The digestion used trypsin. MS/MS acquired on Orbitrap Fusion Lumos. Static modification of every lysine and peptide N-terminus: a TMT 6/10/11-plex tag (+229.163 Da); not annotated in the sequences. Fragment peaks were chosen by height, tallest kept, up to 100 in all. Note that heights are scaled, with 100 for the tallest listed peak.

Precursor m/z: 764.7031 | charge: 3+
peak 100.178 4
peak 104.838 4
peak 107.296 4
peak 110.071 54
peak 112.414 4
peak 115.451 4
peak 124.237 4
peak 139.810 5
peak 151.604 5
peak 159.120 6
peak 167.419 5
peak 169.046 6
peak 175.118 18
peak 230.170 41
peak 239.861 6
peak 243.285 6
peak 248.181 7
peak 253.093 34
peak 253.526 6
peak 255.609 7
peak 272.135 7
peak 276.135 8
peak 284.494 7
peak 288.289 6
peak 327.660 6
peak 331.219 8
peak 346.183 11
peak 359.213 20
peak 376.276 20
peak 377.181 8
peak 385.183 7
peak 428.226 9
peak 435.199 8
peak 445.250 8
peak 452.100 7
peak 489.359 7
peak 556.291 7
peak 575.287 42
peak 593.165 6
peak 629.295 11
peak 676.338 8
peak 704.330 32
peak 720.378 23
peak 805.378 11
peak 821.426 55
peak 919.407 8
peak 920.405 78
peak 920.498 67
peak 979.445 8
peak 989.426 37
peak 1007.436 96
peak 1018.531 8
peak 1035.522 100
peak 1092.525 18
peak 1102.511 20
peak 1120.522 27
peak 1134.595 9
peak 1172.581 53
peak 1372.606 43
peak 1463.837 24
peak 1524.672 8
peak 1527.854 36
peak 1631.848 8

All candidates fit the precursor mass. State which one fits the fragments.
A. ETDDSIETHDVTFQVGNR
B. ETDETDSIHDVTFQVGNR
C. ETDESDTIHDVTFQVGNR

Candidate B: ETDETDSIHDVTFQVGNR. b and y ions that find a matching peak: 13 for A, 17 for B and 15 for C.

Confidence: 99%
Fragment ions:
175.118 y1 +R
346.183 y3 +GN
445.250 y4 +V
720.378 y6 +FQ
821.426 y7 +T
920.498 y8 +V
1035.522 y9 +D
1172.581 y10 +H
359.213 b1 +E
575.287 b3 +TD
704.330 b4 +E
805.378 b5 +T
920.405 b6 +D
1007.436 b7 +S
1120.522 b8 +I
629.295 b9++ +H
1372.606 b10 +D
272.135 y2-NH3
428.226 y4-NH3
989.426 b7-H2O
1102.511 b8-H2O
331.219 a1
676.338 a4
979.445 a7
1092.525 a8
253.093 int HD
276.135 int FQ
377.181 int TFQ
110.071 immonium H
230.170 tag ion